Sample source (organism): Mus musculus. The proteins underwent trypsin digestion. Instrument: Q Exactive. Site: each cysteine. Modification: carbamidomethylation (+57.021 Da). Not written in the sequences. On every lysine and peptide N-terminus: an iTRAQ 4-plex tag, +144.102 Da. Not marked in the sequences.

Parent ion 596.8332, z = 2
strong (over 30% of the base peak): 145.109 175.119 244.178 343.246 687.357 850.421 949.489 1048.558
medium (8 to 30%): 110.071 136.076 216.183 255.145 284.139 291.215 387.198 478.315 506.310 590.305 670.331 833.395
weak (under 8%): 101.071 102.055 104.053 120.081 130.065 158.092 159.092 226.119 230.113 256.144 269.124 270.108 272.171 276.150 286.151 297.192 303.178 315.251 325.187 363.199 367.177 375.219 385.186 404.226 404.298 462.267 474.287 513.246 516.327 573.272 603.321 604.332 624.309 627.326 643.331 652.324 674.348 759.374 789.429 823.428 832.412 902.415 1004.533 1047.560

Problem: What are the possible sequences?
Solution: VVYPWTQR (secure, 99%)

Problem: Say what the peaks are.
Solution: {"175.12": "y1", "303.18": "y2", "404.23": "y3", "590.31": "y4", "687.36": "y5", "850.42": "y6", "949.49": "y7", "244.18": "b1", "343.25": "b2", "506.31": "b3", "158.09": "y1-NH3", "286.15": "y2-NH3", "387.20": "y3-NH3", "670.33": "y5-NH3", "832.41": "y6-H2O", "833.40": "y6-NH3", "216.18": "a1", "315.25": "a2", "478.32": "a3", "230.11": "int(TQ)", "256.14": "int(PW-CO)", "284.14": "int(PW)", "367.18": "int(PWT-H2O)", "385.19": "int(PWT)", "513.25": "int(PWTQ)", "101.07": "Q immonium", "136.08": "Y immonium", "159.09": "W immonium", "145.11": "cleaved tag"}